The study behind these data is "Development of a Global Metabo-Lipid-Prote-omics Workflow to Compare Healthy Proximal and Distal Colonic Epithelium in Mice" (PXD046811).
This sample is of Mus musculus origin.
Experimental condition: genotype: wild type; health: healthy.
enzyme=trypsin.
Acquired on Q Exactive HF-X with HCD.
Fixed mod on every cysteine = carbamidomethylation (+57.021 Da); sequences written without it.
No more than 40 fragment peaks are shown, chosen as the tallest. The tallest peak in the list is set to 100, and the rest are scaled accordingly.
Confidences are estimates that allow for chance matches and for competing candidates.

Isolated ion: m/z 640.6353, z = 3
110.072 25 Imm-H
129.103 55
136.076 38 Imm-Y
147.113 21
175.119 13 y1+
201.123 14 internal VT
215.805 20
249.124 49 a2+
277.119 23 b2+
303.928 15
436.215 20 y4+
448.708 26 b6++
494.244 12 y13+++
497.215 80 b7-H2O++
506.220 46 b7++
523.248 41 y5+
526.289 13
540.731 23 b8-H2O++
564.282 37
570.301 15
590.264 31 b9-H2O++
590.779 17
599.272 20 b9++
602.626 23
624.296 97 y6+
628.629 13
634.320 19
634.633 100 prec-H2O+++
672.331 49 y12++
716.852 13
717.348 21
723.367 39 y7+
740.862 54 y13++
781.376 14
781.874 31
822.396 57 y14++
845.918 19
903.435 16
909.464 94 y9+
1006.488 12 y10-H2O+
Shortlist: {"EFYHYRDSVVTSSSSR": 0.99}
Molecular formula: C83H122N24O29
Calculated mass: 1918.8810 Da
Intensity explained: 73%
Cleavages seen: 10 of 15